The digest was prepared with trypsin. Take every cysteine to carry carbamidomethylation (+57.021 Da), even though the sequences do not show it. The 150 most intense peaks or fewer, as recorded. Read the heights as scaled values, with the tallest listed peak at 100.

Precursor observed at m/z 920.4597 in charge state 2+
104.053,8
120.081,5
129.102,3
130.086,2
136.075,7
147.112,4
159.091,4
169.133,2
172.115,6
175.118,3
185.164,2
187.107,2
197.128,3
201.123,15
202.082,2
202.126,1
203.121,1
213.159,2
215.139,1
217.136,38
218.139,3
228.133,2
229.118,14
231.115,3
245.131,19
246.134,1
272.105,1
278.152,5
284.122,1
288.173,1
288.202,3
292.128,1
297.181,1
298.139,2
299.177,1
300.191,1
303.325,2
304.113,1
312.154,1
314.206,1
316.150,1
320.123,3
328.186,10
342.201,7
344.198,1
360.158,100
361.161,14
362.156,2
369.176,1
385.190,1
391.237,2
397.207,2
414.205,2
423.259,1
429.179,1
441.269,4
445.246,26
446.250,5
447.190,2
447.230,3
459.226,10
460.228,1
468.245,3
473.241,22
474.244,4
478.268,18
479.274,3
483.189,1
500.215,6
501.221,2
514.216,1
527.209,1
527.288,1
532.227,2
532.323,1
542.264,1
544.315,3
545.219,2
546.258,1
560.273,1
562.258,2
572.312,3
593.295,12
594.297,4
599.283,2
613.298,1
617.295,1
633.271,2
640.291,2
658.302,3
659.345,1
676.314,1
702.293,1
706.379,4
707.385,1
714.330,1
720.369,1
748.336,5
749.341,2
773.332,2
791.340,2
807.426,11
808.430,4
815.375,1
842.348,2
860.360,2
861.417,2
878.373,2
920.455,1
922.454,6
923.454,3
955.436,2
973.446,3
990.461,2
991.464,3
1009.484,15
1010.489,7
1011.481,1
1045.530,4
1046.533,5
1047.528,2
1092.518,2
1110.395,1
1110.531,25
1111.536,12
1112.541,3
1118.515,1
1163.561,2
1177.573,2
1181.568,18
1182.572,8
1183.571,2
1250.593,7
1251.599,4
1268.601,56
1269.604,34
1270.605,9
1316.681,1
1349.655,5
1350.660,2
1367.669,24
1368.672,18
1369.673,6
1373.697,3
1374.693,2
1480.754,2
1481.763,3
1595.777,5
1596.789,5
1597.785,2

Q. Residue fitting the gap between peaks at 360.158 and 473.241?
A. Here the gap is 113.083, a match for leucine or isoleucine (L/I) with its residue mass of 113.084.

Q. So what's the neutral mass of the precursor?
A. A neutral mass of 1838.905 Da follows from (m/z − 1.00728) × 2.

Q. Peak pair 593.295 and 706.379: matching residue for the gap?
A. The difference is 113.084, which corresponds to leucine or isoleucine (L/I), residue mass 113.084.

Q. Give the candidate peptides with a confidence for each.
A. {"MIDIVSATSDTIDSLMK": 0.99}

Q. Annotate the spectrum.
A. Imm-M = 104.053 | y1-H2O+ = 129.102 | y1-NH3+ = 130.086 | y1+ = 147.112 | internal IV-CO = 185.164 | internal VS = 187.107 | internal TI-H2O = 197.128 | internal SL = 201.123 | internal SL isotope = 202.126 | internal IV = 213.159 | internal TI = 215.139 | a2+ = 217.136 | a2+ isotope = 218.139 | internal ID = 229.118 | b2+ = 245.131 | b2+ isotope = 246.134 | y2+ = 278.152 | internal IDS-H2O = 298.139 | internal IVS = 300.191 | internal TSD = 304.113 | internal IDS = 316.150 | internal DIV = 328.186 | internal IDI = 342.201 | b3+ = 360.158 | b3+ isotope = 361.161 | y3+ = 391.237 | internal IDIV = 441.269 | a4+ = 445.246 | a4+ isotope = 446.250 | internal DSLM = 447.190 | b4+ = 473.241 | b4+ isotope = 474.244 | y4+ = 478.268 | y4+ isotope = 479.274 | a5+ = 544.315 | b5+ = 572.312 | y5+ = 593.295 | y5+ isotope = 594.297 | b6+ = 659.345 | y6+ = 706.379 | y6+ isotope = 707.385 | y7+ = 807.426 | y7+ isotope = 808.430 | precursor++ = 920.455 | y8+ = 922.454 | y8+ isotope = 923.454 | y9+ = 1009.484 | y9+ isotope = 1010.489 | y10-H2O+ = 1092.518 | y10+ = 1110.531 | y10+ isotope = 1111.536 | y10+ 2nd isotope = 1112.541 | y11-H2O+ = 1163.561 | y11+ = 1181.568 | y11+ isotope = 1182.572 | y11+ 2nd isotope = 1183.571 | y12-H2O+ = 1250.593 | y12-H2O+ isotope = 1251.599 | y12+ = 1268.601 | y12+ isotope = 1269.604 | y12+ 2nd isotope = 1270.605 | y13-H2O+ = 1349.655 | y13-H2O+ isotope = 1350.660 | y13+ = 1367.669 | y13+ isotope = 1368.672 | y13+ 2nd isotope = 1369.673 | y14+ = 1480.754 | y14+ isotope = 1481.763 | y15+ = 1595.777 | y15+ isotope = 1596.789 | y15+ 2nd isotope = 1597.785

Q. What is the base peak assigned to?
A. You are looking at b3+ at m/z 360.158, which corresponds to the first 3 residues (MID), charge 1+.

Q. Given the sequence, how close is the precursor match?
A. Calc. m/z 920.4576, error +2.3 ppm.

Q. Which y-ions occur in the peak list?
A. y1, y2, y3, y4, y5, y6, y7, y8, y9, y10, y11, y12, y13, y14 and y15.

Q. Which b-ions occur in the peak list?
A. b2, b3, b4, b5 and b6.